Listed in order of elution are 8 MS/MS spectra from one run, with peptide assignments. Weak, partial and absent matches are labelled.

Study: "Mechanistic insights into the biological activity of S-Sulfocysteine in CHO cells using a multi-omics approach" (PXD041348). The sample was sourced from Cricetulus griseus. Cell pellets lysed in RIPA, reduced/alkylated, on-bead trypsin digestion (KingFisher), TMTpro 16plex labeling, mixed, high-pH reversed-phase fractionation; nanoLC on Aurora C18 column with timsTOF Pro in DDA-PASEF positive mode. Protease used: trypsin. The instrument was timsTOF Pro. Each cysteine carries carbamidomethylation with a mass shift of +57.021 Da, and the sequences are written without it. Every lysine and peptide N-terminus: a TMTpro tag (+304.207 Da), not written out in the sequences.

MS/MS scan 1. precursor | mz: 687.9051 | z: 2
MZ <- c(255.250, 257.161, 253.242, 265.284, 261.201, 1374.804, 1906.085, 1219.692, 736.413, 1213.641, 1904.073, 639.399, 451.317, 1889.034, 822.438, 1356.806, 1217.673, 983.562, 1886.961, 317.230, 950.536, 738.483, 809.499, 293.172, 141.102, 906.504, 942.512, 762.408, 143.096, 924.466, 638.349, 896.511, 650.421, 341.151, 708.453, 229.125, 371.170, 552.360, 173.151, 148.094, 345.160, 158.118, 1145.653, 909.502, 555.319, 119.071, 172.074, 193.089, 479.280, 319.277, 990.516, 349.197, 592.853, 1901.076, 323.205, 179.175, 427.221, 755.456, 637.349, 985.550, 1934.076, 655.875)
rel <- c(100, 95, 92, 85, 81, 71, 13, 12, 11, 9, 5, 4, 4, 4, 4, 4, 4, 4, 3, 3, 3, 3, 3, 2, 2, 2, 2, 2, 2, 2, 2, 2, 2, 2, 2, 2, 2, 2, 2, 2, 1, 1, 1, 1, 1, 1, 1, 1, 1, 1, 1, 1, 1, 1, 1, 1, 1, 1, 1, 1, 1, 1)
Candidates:
1) SSSAVSTK (0.90)
Fragment annotation: 451.317 y1+ +K | 552.360 y2+ +T | 639.399 y3+ +S | 809.499 y5+ +AV | 983.562 y7+ +SS | 479.280 b2+ +SS | 637.349 b4+ +SA | 736.413 b5+ +V | 1374.804 p+

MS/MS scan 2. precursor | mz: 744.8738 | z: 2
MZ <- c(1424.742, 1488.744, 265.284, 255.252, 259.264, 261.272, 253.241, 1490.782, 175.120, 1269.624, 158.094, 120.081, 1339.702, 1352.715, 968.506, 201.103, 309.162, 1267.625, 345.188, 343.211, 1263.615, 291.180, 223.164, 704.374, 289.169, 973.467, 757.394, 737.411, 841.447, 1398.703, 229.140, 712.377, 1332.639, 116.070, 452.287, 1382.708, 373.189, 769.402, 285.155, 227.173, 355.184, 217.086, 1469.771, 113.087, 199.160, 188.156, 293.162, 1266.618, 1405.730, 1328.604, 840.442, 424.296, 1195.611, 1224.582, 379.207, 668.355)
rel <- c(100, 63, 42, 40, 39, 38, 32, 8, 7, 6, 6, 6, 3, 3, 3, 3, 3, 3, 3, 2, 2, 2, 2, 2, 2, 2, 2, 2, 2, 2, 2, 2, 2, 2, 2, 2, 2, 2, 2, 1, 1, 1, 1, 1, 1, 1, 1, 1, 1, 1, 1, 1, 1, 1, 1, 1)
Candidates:
1) FSETAQQAM(ox)R (0.90)
Fragment annotation: 175.120 y1+ +R | 452.287 b1+ +F | 668.355 b3+ +SE | 769.402 b4+ +T | 840.442 b5+ +A | 968.506 b6+ +Q | 158.094 y1-NH3+ | 757.394 y7-CH4SO+ | 973.467 y9-CH4SO+ | 424.296 a1+ | 1488.744 p+ | 120.081 Imm-F

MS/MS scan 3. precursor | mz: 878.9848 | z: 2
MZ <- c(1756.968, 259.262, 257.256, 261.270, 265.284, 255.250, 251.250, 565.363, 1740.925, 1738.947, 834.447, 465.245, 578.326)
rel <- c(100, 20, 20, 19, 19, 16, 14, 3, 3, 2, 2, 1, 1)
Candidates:
1) CLQGACVVNK (0.90)
Fragment annotation: 565.363 y2+ +NK | 465.245 b1+ +C | 578.326 b2+ +L | 834.447 b5+ +QGA | 1756.968 p+

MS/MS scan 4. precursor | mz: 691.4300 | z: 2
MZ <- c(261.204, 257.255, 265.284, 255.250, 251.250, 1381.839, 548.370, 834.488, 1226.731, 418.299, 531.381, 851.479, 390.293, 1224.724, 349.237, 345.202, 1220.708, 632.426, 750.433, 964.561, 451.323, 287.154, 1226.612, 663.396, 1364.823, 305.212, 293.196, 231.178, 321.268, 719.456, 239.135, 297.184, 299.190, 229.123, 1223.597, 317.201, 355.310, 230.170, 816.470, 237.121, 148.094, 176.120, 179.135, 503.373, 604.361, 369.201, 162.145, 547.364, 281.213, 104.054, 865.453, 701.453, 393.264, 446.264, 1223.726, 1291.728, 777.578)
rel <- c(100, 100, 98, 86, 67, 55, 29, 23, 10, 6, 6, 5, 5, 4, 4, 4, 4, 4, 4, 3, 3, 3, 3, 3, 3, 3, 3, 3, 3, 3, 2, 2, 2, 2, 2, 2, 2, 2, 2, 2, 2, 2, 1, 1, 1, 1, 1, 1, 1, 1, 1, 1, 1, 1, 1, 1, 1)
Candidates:
1) LITSDPK (0.90)
Fragment annotation: 451.323 y1+ +K | 548.370 y2+ +P | 663.396 y3+ +D | 750.433 y4+ +S | 851.479 y5+ +T | 964.561 y6+ +I | 418.299 b1+ +L | 531.381 b2+ +I | 632.426 b3+ +T | 719.456 b4+ +S | 834.488 b5+ +D | 701.453 b4-H2O+ | 816.470 b5-H2O+ | 305.212 tag ion

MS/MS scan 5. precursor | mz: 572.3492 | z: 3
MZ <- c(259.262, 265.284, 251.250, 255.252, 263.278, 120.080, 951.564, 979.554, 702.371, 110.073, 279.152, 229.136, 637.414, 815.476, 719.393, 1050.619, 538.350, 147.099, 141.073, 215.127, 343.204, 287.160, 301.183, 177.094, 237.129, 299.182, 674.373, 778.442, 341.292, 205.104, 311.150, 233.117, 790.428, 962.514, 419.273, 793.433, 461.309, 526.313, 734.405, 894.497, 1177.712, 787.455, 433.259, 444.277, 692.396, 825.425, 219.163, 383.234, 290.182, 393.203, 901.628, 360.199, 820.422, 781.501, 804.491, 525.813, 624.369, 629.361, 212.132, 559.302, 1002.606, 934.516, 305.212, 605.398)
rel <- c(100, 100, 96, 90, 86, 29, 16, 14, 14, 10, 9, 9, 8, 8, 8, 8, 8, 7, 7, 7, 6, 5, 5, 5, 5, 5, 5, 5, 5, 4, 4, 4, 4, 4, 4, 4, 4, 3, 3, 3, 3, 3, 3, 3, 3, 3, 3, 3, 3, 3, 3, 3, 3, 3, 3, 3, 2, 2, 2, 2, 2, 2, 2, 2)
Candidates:
1) REELFVVSK (0.90)
Fragment annotation: 538.350 y2+ +SK | 637.414 y3+ +V | 461.309 b1+ +R | 719.393 b3+ +EE | 360.199 b3++ | 979.554 b5+ +LF | 702.371 b3-NH3+ | 962.514 b5-NH3+ | 120.080 Imm-F | 305.212 tag ion

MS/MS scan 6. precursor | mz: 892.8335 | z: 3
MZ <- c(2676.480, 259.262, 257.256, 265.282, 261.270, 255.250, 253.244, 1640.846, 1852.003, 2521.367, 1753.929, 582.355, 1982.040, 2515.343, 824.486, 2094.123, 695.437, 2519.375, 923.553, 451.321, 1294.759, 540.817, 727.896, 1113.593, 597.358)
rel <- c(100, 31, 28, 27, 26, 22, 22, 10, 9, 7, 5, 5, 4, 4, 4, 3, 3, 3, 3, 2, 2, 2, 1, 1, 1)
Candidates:
1) NKNDLTCGEIVELMK (0.90)
Fragment annotation: 451.321 y1+ +K | 582.355 y2+ +M | 695.437 y3+ +L | 824.486 y4+ +E | 923.553 y5+ +V | 540.817 b4++ | 597.358 b5++ +L | 1294.759 b6+ +T | 727.896 b7++ +C | 1640.846 b9+ +GE | 1753.929 b10+ +I | 1982.040 b12+ +VE | 1113.593 b14++ +LM | 2676.480 p+

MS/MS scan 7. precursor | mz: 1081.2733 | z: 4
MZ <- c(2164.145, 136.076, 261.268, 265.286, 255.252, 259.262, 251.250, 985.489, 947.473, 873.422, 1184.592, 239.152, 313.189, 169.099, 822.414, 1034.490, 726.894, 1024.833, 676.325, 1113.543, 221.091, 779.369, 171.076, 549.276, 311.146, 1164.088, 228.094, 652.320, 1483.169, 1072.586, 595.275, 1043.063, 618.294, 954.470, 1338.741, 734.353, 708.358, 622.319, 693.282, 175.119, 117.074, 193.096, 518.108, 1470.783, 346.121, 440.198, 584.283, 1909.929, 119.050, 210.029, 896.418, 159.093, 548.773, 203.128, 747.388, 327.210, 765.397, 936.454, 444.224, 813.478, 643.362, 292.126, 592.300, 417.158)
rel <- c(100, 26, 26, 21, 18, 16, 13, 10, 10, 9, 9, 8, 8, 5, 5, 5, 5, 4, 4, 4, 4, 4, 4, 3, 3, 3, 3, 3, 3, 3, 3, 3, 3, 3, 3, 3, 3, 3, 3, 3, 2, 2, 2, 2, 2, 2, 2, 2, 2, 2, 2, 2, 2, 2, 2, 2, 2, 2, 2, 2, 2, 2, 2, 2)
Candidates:
1) QSSASGYQAPSTPSFPVSPAYYPGLSSPATSPSPDSAAFR (0.90)
Fragment annotation: 175.119 y1+ +R | 947.473 y9+ | 1034.490 y10+ +S | 652.320 y13++ +PAT | 954.470 y19++ | 765.397 b5+ | 822.414 b6+ +G | 985.489 b7+ +Y | 1113.543 b8+ +Q | 1184.592 b9+ +A | 595.275 y12-NH3++ | 747.388 b5-H2O+ | 136.076 Imm-Y

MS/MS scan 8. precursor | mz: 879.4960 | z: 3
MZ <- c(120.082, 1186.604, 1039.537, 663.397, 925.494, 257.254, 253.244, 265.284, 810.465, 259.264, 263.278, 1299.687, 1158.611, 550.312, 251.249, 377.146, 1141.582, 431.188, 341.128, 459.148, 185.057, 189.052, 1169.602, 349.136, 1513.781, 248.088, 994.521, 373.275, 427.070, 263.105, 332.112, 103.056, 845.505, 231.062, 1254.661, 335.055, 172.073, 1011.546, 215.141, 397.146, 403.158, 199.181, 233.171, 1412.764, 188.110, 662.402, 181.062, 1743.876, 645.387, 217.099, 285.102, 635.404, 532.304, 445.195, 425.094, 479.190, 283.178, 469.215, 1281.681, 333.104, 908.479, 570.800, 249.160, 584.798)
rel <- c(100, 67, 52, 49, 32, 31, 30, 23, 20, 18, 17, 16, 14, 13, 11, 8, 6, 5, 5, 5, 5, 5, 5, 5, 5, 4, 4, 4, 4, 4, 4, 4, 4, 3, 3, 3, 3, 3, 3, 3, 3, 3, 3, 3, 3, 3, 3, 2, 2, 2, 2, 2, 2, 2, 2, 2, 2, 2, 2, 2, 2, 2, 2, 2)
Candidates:
1) VNIVDLQQVINVDLTHIENR (0.60)
2) anything else (0.40)
Fragment annotation: 845.505 b5+ | 994.521 y17-H2O++